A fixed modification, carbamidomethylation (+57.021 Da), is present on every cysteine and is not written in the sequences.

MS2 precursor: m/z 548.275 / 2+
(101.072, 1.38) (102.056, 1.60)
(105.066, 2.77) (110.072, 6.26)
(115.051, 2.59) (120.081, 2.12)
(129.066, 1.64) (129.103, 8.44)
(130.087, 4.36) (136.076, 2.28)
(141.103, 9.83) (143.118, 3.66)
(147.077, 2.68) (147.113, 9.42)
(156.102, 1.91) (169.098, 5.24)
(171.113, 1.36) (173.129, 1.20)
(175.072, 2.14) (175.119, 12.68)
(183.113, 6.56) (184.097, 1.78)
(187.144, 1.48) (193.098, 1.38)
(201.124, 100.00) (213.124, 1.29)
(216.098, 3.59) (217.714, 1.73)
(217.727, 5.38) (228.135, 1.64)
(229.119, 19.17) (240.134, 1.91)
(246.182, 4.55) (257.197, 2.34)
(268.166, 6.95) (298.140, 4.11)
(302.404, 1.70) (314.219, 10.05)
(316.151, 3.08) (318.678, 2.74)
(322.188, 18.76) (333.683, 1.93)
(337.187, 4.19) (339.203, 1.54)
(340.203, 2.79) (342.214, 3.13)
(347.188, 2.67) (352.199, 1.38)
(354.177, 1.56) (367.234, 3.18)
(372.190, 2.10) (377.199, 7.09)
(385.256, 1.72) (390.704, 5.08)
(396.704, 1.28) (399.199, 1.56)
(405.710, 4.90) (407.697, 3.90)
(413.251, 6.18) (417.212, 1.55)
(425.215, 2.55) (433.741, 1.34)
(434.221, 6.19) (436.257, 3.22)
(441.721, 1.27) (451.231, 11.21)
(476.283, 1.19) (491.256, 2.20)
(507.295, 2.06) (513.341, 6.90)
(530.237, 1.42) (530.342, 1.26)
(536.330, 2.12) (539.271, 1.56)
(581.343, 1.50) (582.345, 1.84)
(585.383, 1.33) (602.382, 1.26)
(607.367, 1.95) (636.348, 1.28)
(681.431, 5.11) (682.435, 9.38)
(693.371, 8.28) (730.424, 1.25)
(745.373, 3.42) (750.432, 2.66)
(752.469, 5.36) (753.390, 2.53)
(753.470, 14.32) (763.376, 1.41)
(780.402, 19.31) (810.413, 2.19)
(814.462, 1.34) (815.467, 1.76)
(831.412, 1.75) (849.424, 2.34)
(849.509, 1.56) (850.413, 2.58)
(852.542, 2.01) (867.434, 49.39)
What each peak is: 102.056 is imm. E; 120.081 is imm. F; 147.077 is int. SS-CO; 175.072 is int. SS; 175.119 is y1; 201.124 is a2; 229.119 is b2; 298.140 is b3-H2O; 316.151 is b3; 322.188 is y2; 347.188 is y4++; 354.177 is int. K(gg)E-H2O; 372.190 is int. K(gg)E; 390.704 is y5++; 399.199 is int. SSK(gg)-H2O; 417.212 is int. SSK(gg); 425.215 is y6-H2O++; 434.221 is y6++; 451.231 is y3; 539.271 is precursor-H2O++; 693.371 is y4; 763.376 is y5-NH3; 780.402 is y5; 849.424 is y6-H2O; 850.413 is y6-NH3; 867.434 is y6
First choice: DLSSK(gg)EFR
Posterior probability: 99%
Modifications: a diglycine remnant of ubiquitin on K5 | Matched intensity: 54% | Cleavages seen: 6 of 7 | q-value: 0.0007 | Protein's organism: Homo sapiens

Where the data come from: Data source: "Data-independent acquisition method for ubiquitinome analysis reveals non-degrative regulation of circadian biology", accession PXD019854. The sample comes from Homo sapiens. The digestion used trypsin. Mass spectrometer Q Exactive, fragmentation HCD.